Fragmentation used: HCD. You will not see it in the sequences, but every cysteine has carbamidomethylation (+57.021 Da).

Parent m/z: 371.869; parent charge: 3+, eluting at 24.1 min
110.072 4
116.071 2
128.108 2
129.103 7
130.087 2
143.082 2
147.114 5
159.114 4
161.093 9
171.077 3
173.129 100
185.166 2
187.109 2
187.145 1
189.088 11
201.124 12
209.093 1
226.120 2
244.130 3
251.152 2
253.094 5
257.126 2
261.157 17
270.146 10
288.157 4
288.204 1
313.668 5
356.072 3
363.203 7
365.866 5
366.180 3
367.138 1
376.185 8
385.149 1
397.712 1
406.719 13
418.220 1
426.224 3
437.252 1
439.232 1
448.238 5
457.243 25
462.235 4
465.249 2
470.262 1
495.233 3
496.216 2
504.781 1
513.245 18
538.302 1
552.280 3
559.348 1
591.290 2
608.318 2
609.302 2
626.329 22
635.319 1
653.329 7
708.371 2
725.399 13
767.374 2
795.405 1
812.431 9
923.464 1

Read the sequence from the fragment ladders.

Precursor: m/z 371.869; charge: 3+; neutral mass: 1112.585 Da.

y series, reading in from the C-terminus, initial value water plus a proton (19.018):
y1 147.114: +128.096 = K
y2 261.157: +114.043 = N
y3 376.185: +115.028 = D
y4 513.245: +137.060 = H
y5 626.329: +113.084 = L/I
y6 725.399: +99.070 = V
y7 812.431: +87.032 = S
From the end of the y ladder to the whole peptide (MH+): 301.16 = an open gap

So far the sequence reads (301.16 Da)SVLHDNK, with masses in place of the unread parts. Mass does not tell L from I, so L stands for either.

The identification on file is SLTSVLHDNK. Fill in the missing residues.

SLT weighs 301.164, for the gap of 301.16.
Its calculated mass is 1112.583 Da, and the precursor gives 1112.585.

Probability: 0.99
Assignments:
* 147.114 = y1
* 261.157 = y2
* 376.185 = y3
* 513.245 = y4
* 257.126 = y4++
* 626.329 = y5
* 313.668 = y5++
* 725.399 = y6
* 363.203 = y6++
* 812.431 = y7
* 406.719 = y7++
* 457.243 = y8++
* 201.124 = b2
* 129.103 = y1-H2O
* 130.087 = y1-NH3
* 244.130 = y2-NH3
* 495.233 = y4-H2O
* 496.216 = y4-NH3
* 608.318 = y5-H2O
* 609.302 = y5-NH3
* 708.371 = y6-NH3
* 795.405 = y7-NH3
* 397.712 = y7-H2O++
* 448.238 = y8-H2O++
* 504.781 = y9-H2O++
* 470.262 = b5-H2O
* 418.220 = b8-H2O++
* 173.129 = a2
* 365.866 = prec-H2O+++
* 159.114 = internal SV-CO
* 161.093 = internal TS-CO
* 171.077 = internal TS-H2O
* 187.109 = internal SV
* 189.088 = internal TS
* 251.152 = internal LH
* 253.094 = internal HD
* 270.146 = internal TSV-H2O
* 288.157 = internal TSV
* 366.180 = internal LHD
* 367.138 = internal HDN
* 437.252 = internal SVLH
* 465.249 = internal VLHD
* 110.072 = imm. H